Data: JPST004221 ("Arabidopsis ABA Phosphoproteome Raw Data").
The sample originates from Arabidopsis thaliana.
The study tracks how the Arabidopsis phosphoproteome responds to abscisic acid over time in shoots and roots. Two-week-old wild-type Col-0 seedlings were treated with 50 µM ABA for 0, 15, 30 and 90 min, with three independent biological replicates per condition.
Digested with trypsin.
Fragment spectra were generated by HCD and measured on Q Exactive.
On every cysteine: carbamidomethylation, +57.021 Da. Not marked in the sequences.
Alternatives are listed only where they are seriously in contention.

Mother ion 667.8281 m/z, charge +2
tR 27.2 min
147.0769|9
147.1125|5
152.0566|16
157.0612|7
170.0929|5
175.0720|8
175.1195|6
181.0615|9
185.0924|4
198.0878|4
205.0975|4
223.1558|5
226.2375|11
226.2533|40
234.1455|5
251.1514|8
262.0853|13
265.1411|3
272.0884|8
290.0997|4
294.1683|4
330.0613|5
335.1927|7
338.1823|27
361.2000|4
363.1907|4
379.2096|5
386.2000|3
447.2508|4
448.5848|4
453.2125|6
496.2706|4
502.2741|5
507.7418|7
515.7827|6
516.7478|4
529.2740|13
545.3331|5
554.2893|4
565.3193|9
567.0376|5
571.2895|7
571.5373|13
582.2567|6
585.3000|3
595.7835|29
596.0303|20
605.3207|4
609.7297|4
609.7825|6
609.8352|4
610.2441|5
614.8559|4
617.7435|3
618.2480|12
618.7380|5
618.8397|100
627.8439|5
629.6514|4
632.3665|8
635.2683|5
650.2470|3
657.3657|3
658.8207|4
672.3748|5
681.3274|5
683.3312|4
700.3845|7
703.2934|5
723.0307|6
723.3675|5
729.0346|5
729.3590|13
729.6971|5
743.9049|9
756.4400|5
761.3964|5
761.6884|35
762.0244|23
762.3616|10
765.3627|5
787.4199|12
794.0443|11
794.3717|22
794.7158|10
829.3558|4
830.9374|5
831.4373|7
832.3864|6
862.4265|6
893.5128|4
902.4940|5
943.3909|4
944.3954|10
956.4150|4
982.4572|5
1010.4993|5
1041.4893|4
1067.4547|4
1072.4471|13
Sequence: RHS[Phospho]LEPSITSK
Chance of being right: 0.99
Alternative assignments: none in contention
Chemical formula: C53H92N17O21P
Cleavages seen: 5 of 10
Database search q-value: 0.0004
Measured neutral mass: 1333.642 Da
Explained peaks:
m/z 618.8397: precursor-H3PO4(2+)
m/z 632.3665: y6
m/z 335.1927: y3
m/z 147.1125: y1
m/z 234.1455: y2
m/z 502.2741: b9-H3PO4(2+)
m/z 902.4940: b8-H3PO4
m/z 703.2934: b5
m/z 982.4572: b8-H2O
m/z 1041.4893: y9
m/z 294.1683: b2
m/z 658.8207: precursor-H2O(2+)
m/z 363.1907: b3-H3PO4
m/z 605.3207: b5-H3PO4